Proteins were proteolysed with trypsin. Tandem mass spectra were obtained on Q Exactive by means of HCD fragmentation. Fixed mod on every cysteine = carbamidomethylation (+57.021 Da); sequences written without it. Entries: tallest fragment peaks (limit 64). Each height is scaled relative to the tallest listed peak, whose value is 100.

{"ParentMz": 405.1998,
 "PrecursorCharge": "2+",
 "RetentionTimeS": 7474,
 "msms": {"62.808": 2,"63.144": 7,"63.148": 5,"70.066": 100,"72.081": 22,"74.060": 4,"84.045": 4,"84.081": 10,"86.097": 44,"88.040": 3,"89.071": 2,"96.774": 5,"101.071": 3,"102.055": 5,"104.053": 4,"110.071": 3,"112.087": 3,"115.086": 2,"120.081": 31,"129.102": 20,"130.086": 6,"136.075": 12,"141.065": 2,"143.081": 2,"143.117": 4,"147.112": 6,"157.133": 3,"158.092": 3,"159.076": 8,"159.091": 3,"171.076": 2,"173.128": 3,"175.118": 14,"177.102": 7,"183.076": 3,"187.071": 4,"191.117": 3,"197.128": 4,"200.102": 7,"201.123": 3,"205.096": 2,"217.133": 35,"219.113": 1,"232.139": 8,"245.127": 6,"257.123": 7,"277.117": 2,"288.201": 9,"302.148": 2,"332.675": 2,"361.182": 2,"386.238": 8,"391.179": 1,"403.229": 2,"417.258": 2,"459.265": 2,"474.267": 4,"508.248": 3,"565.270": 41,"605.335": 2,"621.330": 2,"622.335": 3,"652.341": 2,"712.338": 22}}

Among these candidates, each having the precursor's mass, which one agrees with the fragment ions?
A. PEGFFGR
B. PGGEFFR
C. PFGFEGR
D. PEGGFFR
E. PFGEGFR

C fits best. In terms of matched b and y ions, the counts are 3 for A, 2 for B, 8 for C, 2 for D and 6 for E.

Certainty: 0.99
What each peak is: {"y1+": 175.118, "y2+": 232.139, "y3+": 361.182, "y4+": 508.248, "y5+": 565.270, "y6+": 712.338, "b2+": 245.127, "b3+": 302.148, "y1-NH3+": 158.092, "a2+": 217.133, "EG-CO internal": 159.076, "FG-CO internal": 177.102, "EG internal": 187.071, "FG internal": 205.096, "FE internal": 277.117, "immonium P": 70.066, "immonium E-H2O": 84.045, "immonium E": 102.055, "immonium R-NH3": 112.087, "immonium F": 120.081}